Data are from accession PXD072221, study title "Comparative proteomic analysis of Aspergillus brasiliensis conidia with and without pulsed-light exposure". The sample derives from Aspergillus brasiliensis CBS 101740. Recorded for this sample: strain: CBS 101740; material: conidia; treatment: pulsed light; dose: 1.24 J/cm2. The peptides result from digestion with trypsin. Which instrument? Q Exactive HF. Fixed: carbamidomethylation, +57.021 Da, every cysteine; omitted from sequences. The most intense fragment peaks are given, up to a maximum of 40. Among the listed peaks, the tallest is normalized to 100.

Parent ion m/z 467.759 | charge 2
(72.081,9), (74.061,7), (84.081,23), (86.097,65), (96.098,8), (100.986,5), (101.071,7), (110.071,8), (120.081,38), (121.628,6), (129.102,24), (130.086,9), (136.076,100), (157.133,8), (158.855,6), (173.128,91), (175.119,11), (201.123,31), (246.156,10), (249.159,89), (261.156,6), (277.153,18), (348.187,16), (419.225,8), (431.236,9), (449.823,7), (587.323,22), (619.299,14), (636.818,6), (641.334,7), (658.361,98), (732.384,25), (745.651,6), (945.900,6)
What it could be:
1) YIAGVQQR	90%
Elemental formula: C41H67N13O12
Matched intensity: 56%
Bonds covered: 4 of 7
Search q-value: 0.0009
Protein match: Proteasome subunit alpha type (ASPBRDRAFT_26327, A0A1L9UVM6)
Location: 112-119
Species: Aspergillus brasiliensis
Measured neutral mass: 933.503 Da
Order not shown by the fragments: Y1-I2, G4-V5
Fragment assignments: 136.076 [imm. Y] | 658.361 [y6] | 249.159 [a2] | 86.097 [imm. L/I] | 587.323 [y5] | 277.153 [b2] | 348.187 [b3] | 175.119 [y1] | 72.081 [imm. V] | 431.236 [y3] | 101.071 [imm. Q] | 641.334 [y6-NH3]
Probable co-eluting peptide: TVLAEASGGK, 2+, precursor 466.76. Ions: 201.123 [b2] | 261.156 [y3] | 419.225 [y5] | 619.299 [y7] | 732.384 [y8]